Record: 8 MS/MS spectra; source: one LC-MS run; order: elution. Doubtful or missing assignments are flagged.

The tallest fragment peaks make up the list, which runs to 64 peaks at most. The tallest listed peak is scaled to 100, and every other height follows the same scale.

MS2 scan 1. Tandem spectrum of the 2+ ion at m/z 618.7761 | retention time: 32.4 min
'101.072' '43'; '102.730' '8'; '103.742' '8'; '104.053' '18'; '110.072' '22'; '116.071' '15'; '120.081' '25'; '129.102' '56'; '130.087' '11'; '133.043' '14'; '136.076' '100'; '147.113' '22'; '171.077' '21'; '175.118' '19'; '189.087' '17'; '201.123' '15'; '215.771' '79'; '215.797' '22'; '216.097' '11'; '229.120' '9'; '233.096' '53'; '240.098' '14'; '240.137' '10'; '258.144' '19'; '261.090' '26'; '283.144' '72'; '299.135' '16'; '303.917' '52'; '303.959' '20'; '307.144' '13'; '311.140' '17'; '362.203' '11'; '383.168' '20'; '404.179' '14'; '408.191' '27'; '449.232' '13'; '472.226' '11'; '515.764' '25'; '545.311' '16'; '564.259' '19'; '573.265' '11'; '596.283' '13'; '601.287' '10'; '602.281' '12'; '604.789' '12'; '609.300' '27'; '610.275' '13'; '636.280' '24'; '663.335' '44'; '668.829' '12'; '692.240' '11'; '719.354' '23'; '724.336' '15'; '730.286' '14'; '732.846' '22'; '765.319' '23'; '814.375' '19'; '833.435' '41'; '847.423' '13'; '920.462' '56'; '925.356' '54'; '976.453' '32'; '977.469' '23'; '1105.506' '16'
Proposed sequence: MEEQSDQLEK - 0.90
Molecular formula: C49H81N13O22S | Calculated monoisotopic mass: 1235.5340 Da | Error: +3.0 ppm | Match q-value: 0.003 | Residues whose order the peaks leave open: S5-E9
Fragment matches:
mz,ion
101.072,Imm-Q
104.053,Imm-M
129.102,y1-H2O
130.087,y1-NH3
147.113,y1
233.096,a2
258.144,y2-H2O
261.090,b2
719.354,y6
847.423,y7
976.453,y8
1105.506,y9

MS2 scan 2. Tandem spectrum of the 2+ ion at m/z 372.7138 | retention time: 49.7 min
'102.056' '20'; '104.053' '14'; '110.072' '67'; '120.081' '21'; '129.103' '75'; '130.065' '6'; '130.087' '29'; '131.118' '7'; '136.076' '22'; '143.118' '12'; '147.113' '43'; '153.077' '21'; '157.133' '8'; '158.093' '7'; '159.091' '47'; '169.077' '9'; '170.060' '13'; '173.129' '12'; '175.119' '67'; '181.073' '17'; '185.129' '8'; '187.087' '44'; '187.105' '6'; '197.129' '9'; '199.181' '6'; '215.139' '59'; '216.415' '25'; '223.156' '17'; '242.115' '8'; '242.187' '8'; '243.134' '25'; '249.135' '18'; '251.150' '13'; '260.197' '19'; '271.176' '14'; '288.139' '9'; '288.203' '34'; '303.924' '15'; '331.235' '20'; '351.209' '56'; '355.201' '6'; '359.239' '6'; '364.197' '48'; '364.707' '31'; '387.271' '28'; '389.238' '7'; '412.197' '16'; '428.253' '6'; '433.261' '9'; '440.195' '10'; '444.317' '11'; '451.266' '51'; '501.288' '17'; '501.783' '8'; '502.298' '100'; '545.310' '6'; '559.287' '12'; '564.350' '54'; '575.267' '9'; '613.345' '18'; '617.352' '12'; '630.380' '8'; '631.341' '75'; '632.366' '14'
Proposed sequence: LEGNALK - 0.75
Fragment matches:
mz,ion
102.056,Imm-E
129.103,y1-H2O
130.087,y1-NH3
147.113,y1
215.139,a2
242.187,y2-H2O
243.134,b2
260.197,y2
331.235,y3
428.253,y4-NH3
502.298,y5
631.341,y6

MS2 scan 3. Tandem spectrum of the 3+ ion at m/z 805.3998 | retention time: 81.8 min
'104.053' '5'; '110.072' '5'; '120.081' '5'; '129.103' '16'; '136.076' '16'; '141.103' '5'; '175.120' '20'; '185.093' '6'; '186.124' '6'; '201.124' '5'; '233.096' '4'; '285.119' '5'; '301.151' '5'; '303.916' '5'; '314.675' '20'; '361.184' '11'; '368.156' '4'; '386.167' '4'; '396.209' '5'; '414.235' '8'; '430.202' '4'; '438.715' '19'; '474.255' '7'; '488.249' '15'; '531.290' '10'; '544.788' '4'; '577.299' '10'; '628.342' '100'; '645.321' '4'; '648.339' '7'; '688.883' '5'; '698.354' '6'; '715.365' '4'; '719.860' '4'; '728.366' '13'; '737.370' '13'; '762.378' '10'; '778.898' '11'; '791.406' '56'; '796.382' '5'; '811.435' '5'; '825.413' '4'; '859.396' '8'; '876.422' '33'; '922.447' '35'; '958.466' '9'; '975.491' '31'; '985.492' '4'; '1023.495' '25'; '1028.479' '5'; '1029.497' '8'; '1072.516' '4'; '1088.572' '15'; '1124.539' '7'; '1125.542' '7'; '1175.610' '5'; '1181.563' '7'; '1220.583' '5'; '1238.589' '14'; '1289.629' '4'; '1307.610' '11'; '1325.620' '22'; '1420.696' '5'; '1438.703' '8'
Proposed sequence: unknown

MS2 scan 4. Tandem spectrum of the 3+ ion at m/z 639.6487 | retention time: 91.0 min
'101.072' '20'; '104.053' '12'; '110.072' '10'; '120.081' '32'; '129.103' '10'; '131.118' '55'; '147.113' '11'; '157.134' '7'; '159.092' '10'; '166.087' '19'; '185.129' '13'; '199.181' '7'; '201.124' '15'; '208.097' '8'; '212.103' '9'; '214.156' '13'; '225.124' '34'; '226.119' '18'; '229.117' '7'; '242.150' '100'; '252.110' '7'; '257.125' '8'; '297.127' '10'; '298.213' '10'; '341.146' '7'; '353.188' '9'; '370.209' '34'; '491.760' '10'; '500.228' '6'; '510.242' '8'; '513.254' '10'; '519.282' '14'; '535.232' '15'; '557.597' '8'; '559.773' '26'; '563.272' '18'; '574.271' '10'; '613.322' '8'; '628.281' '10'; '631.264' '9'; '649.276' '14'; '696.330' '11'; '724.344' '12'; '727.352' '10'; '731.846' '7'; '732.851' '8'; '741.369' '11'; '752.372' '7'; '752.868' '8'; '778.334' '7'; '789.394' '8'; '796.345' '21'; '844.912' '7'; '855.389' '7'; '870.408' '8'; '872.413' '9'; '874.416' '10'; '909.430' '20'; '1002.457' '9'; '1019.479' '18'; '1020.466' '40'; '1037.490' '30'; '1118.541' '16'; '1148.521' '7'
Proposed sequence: unassigned

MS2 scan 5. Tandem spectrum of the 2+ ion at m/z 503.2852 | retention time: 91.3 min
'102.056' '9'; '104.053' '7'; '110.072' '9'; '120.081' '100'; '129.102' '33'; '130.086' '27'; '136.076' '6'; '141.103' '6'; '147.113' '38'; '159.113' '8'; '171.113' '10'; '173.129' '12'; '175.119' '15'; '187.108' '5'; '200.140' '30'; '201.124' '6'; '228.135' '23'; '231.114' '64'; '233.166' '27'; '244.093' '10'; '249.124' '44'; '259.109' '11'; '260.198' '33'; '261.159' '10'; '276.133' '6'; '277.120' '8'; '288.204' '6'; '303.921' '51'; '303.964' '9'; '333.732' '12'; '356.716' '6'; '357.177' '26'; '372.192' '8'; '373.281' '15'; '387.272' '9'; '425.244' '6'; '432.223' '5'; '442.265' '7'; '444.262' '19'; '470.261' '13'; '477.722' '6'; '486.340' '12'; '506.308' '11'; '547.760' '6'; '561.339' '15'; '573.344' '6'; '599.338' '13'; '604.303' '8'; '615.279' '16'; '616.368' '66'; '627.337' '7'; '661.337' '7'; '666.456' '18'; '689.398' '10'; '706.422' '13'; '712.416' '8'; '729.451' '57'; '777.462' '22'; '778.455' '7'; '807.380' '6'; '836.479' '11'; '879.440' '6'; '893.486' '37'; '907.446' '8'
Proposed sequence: EFLNELLK - 0.85
Molecular formula: C47H76N10O14 | Calculated monoisotopic mass: 1004.5542 Da | Error: +1.6 ppm | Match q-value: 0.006 | Residues whose order the peaks leave open: E1-F2, N4-E5
Fragment matches:
mz,ion
102.056,a1
120.081,Imm-F
129.102,y1-H2O
130.086,y1-NH3
147.113,y1
200.140,LN-CO internal
228.135,LN internal
233.166,FL-CO internal
244.093,NE internal
249.124,a2
259.109,b2-H2O
260.198,y2
261.159,FL internal
277.120,b2
356.716,y6-NH3++
357.177,LNE internal
372.192,b3-H2O
373.281,y3
470.261,LNEL internal
599.338,y5-NH3
615.279,b5-H2O
616.368,y5
729.451,y6

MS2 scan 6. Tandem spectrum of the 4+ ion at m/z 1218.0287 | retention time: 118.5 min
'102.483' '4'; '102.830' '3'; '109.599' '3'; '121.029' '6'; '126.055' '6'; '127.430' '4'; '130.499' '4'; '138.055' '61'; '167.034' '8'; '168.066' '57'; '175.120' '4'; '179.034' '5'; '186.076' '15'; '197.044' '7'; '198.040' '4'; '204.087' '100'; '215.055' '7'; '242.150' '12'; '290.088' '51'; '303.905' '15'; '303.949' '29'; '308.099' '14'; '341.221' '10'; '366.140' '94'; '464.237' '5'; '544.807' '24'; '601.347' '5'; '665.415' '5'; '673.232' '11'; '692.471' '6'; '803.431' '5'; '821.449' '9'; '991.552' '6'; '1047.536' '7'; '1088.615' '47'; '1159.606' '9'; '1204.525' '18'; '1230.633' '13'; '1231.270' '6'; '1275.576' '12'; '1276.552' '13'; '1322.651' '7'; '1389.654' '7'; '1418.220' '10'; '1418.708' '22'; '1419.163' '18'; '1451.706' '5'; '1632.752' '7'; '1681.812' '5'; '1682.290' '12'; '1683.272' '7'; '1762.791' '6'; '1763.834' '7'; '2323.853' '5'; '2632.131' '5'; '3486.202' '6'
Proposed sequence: not identified

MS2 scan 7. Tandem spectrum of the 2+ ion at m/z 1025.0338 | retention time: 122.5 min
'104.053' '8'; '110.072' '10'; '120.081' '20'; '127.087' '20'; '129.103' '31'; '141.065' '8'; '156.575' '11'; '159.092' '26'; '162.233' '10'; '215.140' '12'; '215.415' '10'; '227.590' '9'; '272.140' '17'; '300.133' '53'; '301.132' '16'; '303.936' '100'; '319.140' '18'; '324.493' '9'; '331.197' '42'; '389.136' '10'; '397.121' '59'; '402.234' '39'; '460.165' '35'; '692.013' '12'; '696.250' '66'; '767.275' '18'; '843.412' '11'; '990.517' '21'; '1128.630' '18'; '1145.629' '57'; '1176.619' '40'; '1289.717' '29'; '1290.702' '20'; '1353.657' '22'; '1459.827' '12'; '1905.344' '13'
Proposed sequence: no reliable match

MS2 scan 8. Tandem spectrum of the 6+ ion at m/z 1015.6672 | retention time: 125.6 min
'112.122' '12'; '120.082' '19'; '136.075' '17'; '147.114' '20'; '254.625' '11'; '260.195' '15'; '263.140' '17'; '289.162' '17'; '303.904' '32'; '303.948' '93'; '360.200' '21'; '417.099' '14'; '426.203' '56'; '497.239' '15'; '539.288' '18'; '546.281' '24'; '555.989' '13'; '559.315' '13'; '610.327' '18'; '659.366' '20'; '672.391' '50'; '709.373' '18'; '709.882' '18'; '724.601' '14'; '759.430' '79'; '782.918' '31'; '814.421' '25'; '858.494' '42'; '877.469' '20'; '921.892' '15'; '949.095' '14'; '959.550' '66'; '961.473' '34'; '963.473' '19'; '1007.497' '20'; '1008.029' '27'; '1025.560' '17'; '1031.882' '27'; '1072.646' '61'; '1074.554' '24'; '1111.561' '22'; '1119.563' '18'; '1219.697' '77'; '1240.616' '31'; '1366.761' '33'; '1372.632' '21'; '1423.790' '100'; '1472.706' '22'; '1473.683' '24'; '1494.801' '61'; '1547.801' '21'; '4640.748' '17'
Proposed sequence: unassigned

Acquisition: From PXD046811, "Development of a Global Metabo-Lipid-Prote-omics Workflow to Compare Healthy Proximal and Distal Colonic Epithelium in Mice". This one is from Mus musculus. The sample: genotype: wild type; health: healthy. Proteolysis was carried out with trypsin. Acquisition: HCD on Q Exactive HF-X.